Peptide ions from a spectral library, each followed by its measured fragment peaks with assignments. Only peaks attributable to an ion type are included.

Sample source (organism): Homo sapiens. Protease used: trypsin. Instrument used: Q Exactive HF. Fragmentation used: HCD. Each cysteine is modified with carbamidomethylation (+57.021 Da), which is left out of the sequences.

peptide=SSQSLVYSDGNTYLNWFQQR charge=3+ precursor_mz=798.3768
120.081,5 imm. F
136.076,69 imm. Y
147.077,5 a2
157.062,4 b2-H2O
159.091,33 imm. W
175.072,5 b2
175.120,17 y1
198.088,13 int. SQ-H2O
201.124,6 int. SL
216.099,15 int. SQ
228.135,5 int. LN
285.119,16 b3-H2O
286.152,4 y2-NH3
301.131,5 int. NW
303.132,6 b3
303.178,17 y2
372.151,25 b4-H2O
390.162,18 b4
414.211,7 y3-NH3
431.236,34 y3
475.251,11 a5
485.237,25 b5-H2O
503.247,10 b5
578.303,68 y4
584.302,5 b6-H2O
602.320,5 b6
764.385,55 y5
861.401,17 y6-NH3
878.425,100 y6
974.479,13 y7-NH3
991.512,74 y7
1154.574,33 y8
1255.616,7 y9
1426.682,6 y11
Certainty: almost certain

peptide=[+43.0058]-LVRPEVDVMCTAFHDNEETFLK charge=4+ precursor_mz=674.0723
120.081,26 imm. F
129.102,27 a1
130.086,10 y1-NH3
133.043,5 imm. C(cam)
147.113,16 y1
157.097,8 b1
187.108,8 int. VD-CO
215.102,4 int. VD
227.103,4 int. PE
234.091,2 int. CT-CO
244.074,3 int. CT-H2O
253.093,3 int. HD
260.197,13 y2
262.086,4 int. CT
285.134,3 int. FH
292.078,4 int. MC
315.112,6 int. CTA-H2O
333.123,7 int. CTA
407.265,6 y3
412.266,8 b3
441.198,6 int. PEVD
508.313,7 y4
566.767,9 y9++
610.367,4 a5
621.338,3 b5-NH3
637.355,4 y5
638.362,22 b5
640.296,4 y10++
675.821,5 y11++
737.431,8 b6
797.845,5 y13-NH3++
806.360,14 y13++
835.432,10 b7-NH3
852.457,100 b7
871.879,8 y14++
880.441,6 y7
951.527,30 b8
995.469,14 y8
1054.578,2 a9
1082.566,5 b9
1132.526,14 y9
1279.601,6 y10
1350.636,3 y11
1451.693,3 y12
Certainty: highly likely

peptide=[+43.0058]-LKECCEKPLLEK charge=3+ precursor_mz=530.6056
129.102,100 a1
130.086,17 y1-NH3
133.043,4 imm. C(cam)
147.113,18 y1
157.097,3 b1
183.149,11 int. PL-CO
211.144,13 int. PL
243.134,3 int. LE
258.145,17 y2-H2O
268.166,3 b2-NH3
272.069,3 int. EC-H2O
276.155,11 y2
290.080,8 int. EC
300.191,4 y5++
321.069,3 int. CC
324.228,8 int. PLL
371.228,3 y3-H2O
389.239,11 y3
400.164,3 int. KEC-H2O
418.175,3 int. KEC
432.100,3 int. ECC-H2O
450.111,5 int. ECC
452.323,3 int. KPLL
453.269,7 int. PLLE
478.574,3 y11+++
502.323,4 y4
508.775,2 y8++
578.204,2 int. KECC
579.785,3 y9-H2O++
581.365,6 y5-H2O
588.791,6 y9++
599.375,30 y5
644.308,9 y10-H2O++
653.312,9 y10++
708.853,2 y11-NH3++
717.361,14 y11++
727.470,6 y6
856.516,3 y7
1016.543,5 y8
1158.564,3 y9-H2O
1159.540,3 y9-NH3
1176.574,3 y9
Certainty: highly likely

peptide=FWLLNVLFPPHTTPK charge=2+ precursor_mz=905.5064
120.081,19 imm. F
129.103,7 y1-H2O
147.113,4 y1
159.092,12 imm. W
186.124,3 int. NV-CO
199.181,3 int. LL-CO
214.120,4 int. NV
227.176,3 int. LL
228.136,6 int. LN
235.120,3 int. PH
244.167,10 y2
272.176,5 int. WL-CO
300.171,5 int. WL
306.161,25 a2
327.204,13 y3-H2O
332.172,3 int. PPH
334.156,73 b2
341.219,6 int. LLN
345.215,4 y3
433.219,4 int. PPHT
440.285,5 int. LLNV
446.263,4 y4
447.240,23 b3
534.268,13 int. PPHTT
583.319,9 y5
657.342,4 b5-NH3
680.374,12 y6
733.397,3 b12++
756.407,5 b6-NH3
759.414,12 y7-H2O
773.432,6 b6
777.427,100 y7
924.496,28 y8
1037.580,24 y9
1136.653,9 y10
1233.667,3 y11-NH3
1250.694,16 y11
1363.782,9 y12
Certainty: almost certain